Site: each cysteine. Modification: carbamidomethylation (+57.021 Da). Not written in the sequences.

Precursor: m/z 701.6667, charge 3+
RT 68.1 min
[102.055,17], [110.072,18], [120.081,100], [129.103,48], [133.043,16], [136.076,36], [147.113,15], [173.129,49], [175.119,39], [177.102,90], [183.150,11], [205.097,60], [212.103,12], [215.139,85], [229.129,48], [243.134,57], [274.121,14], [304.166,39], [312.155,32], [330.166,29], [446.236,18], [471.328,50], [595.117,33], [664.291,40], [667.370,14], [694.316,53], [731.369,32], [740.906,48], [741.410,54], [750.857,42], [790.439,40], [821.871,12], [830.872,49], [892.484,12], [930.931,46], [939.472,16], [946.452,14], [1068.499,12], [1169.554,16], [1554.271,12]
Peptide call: LESLCLSMTEHALGDGVDR - 0.99
Modifications: only the fixed ones; Mass error: +0.5 ppm; Matched intensity: 41%; Order not fixed by the main ion series: L1-E2, S7-M8, H11-A12, L13-D15, G16-D18
Explained peaks:
m/z 175.12: y1
m/z 446.24: y4
m/z 731.37: y7
m/z 939.47: y9
m/z 1068.50: y10
m/z 1169.55: y11
m/z 694.32: y13^2
m/z 750.86: y14^2
m/z 830.87: y15^2
m/z 930.93: y17^2
m/z 243.13: b2
m/z 330.17: b3
m/z 821.87: y15-18^2
m/z 312.16: b3-18
m/z 215.14: a2
m/z 102.06: Imm-E
m/z 110.07: Imm-H
m/z 133.04: Imm-C(cam)

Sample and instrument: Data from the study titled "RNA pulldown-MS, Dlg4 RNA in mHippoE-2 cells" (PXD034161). Origin (species): Mus musculus. The proteins underwent trypsin digestion. The instrument used was Q Exactive HF.